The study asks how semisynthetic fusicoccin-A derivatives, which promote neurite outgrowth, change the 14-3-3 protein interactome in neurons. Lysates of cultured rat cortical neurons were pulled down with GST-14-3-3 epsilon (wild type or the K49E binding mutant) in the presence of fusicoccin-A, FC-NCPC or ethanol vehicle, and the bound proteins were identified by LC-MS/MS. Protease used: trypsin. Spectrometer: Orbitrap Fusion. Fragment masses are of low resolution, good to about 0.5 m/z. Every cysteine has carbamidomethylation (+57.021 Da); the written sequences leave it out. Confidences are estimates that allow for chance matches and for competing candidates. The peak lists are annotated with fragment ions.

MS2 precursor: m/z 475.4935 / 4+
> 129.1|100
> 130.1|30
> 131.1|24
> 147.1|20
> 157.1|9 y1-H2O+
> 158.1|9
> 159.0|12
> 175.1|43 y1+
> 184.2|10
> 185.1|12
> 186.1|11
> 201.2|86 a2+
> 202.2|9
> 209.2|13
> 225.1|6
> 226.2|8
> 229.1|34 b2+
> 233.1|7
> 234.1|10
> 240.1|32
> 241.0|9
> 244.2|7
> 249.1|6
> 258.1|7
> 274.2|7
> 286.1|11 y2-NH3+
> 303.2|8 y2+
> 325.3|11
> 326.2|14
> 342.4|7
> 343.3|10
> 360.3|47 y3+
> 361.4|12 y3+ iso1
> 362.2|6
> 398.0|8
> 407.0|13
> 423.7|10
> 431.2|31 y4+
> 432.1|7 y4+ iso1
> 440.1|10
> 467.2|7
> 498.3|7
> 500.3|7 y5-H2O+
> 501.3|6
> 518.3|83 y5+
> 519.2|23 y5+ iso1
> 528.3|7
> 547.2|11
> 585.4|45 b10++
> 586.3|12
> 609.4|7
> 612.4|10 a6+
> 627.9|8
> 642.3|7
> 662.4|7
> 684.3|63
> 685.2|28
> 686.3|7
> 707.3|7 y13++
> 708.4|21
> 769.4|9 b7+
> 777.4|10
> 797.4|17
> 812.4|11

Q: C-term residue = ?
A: The residue is arginine (R).

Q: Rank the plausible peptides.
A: DLEKPGEREDLVSAGQR
ID confidence: near certain, 99%
Alternatives: none

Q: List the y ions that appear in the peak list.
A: y1, y2, y3, y4, y5 and y13.